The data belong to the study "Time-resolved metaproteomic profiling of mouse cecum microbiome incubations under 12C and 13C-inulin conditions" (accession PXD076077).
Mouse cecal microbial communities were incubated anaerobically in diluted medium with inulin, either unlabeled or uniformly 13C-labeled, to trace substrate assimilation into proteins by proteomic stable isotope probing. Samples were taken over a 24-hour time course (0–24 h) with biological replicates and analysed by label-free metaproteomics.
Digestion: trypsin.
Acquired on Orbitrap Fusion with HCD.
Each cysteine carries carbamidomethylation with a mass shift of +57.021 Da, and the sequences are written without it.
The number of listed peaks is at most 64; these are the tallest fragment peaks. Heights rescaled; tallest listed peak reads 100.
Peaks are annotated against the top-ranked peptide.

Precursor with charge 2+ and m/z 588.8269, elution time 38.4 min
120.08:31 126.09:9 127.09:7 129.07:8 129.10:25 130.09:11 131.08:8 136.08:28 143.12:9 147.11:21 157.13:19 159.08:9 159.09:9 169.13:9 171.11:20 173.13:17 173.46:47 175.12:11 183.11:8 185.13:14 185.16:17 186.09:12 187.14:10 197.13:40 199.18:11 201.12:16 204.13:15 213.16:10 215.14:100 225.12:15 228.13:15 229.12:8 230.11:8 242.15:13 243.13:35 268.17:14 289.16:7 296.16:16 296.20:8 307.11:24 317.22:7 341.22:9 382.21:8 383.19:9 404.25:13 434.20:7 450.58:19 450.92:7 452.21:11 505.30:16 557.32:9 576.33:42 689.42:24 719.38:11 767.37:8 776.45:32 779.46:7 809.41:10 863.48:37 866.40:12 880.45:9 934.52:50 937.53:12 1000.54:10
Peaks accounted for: 147.11 -> y1 +K, 204.13 -> y2 +G, 317.22 -> y3 +L, 404.25 -> y4 +S, 505.30 -> y5 +T, 576.33 -> y6 +A, 689.42 -> y7 +I, 776.45 -> y8 +S, 863.48 -> y9 +S, 934.52 -> y10 +A, 243.13 -> b2 +EL, 129.10 -> y1-H2O, 130.09 -> y1-NH3, 225.12 -> b2-H2O, 296.16 -> b3-H2O, 383.19 -> b4-H2O, 215.14 -> a2, 131.08 -> AS-CO internal, 143.12 -> LG-CO internal, 157.13 -> LA-CO internal, 159.08 -> AS internal, 171.11 -> LG internal, 173.13 -> SI-CO internal, 183.11 -> SI-H2O internal, 185.13 -> LA internal, 201.12 -> SI internal
Putative peptide: ELASSIATSLGK (0.99)
Formula: C50H89N13O19
Error: -0.4 ppm
Explained intensity: 54%
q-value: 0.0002
Measured neutral mass: 1175.639 Da
Order not shown by the fragments: E1-L2